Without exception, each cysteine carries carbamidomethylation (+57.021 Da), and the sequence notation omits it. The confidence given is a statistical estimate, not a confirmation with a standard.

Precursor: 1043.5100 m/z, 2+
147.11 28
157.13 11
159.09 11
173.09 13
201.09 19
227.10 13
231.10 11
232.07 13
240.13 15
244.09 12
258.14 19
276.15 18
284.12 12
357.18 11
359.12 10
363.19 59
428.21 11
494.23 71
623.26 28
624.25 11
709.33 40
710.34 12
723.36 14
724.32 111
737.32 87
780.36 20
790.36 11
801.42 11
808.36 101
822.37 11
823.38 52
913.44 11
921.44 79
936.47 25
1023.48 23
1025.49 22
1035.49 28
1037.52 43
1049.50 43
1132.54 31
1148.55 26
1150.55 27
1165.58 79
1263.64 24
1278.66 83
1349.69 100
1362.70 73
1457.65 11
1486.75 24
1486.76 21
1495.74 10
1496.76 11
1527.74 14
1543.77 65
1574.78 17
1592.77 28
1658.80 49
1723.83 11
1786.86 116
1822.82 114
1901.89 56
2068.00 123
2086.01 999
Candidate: ALDGADGHAIQTLVTEMSEK [0.99]
Molecular formula: C87H144N24O33S
Calculated monoisotopic mass: 2085.0048 Da
Explained intensity: 83%
Backbone bonds with an ion: 17 of 19
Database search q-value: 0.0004
Organism: Nematostella vectensis
Measured neutral mass: 2085.005 Da
Order taken from the database: A1-L2, T15-E16
Annotated peaks:
* 2086.01 = prec
* 1786.86 = y17
* 724.32 = y6
* 808.36 = b9
* 1349.69 = y12
* 737.32 = b8
* 1278.66 = y11
* 921.44 = b10
* 1165.58 = y10
* 1362.70 = b14
* 494.23 = y4
* 1543.77 = y14
* 363.19 = y3
* 1901.89 = y18
* 823.38 = y7
* 1658.80 = y15
* 1037.52 = y9
* 1049.50 = b11
* 709.33 = a8
* 1132.54 = b12-H2O
* 1592.77 = b16
* 147.11 = y1
* 1150.55 = b12
* 1148.55 = y10-NH3
* 936.47 = y8
* 1263.64 = b13
* 1486.75 = y13
* 780.36 = a9
* 258.14 = y2-H2O
* 276.15 = y2
* 1574.78 = b16-H2O
* 723.36 = b15-H2O++
* 244.09 = internal-DGA
* 1723.83 = b17
* 231.10 = internal-TE
* 157.13 = a2
* 357.18 = b4
* 428.21 = b5
* 359.12 = internal-DGAD

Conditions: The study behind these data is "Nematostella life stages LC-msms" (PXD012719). The sample was prepared from Nematostella vectensis. Eggs dejellied with cysteine; lysis in 8 M urea/ammonium bicarbonate, DTT/iodoacetamide, trypsin digestion, C18 StageTip desalting; nanoUHPLC 180-min gradient on 50 cm PepMap C18, Q Exactive Plus, data-dependent top-15 HCD. The enzyme used for digestion was trypsin. Peaks come from MaxQuant's processed lists, in which most multiply charged fragments are given as 1+.